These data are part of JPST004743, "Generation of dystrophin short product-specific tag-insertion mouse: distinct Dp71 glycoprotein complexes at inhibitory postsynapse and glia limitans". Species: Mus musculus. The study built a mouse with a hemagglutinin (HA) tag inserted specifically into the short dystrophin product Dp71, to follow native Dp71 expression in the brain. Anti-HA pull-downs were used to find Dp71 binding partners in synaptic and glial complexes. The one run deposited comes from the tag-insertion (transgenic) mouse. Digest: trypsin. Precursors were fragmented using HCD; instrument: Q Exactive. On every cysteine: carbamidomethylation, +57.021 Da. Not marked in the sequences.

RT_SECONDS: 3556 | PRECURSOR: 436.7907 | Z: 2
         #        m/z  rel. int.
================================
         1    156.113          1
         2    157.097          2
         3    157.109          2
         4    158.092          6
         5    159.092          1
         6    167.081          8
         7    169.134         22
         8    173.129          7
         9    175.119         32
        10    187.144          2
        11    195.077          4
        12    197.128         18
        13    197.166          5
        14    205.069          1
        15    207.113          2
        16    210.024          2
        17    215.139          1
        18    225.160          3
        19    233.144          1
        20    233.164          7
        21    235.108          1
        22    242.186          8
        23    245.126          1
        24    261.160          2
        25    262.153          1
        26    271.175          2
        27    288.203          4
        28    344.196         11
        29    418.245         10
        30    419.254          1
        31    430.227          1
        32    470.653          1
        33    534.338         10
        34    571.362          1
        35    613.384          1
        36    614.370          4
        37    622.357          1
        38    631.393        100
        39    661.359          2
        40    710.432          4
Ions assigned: y1-18 157.11, y1-17 158.09, internal PV-28 169.13, y1 175.12, internal PV 197.13, b2-17 225.16, internal FI-28 233.16, b2 242.19, internal FI 261.16, y2-17 271.18, y2 288.20, internal PVF 344.20, y3-17 418.25, y4 534.34, y5-17 614.37, y5 631.39
Suggested sequence: LKPVFIR, probability 0.85
Formula: C43H73N11O8
Mass error: +2.8 ppm
Intensity explained: 82%
Backbone bonds with an ion: 4 of 6
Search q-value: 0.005
Protein match: Microfibrillar-associated protein 1A (Mfap1a, C0HKD8)
Species: Mus musculus
Measured neutral mass: 871.567 Da
Stretches of unproven order: L1-K2, V4-F5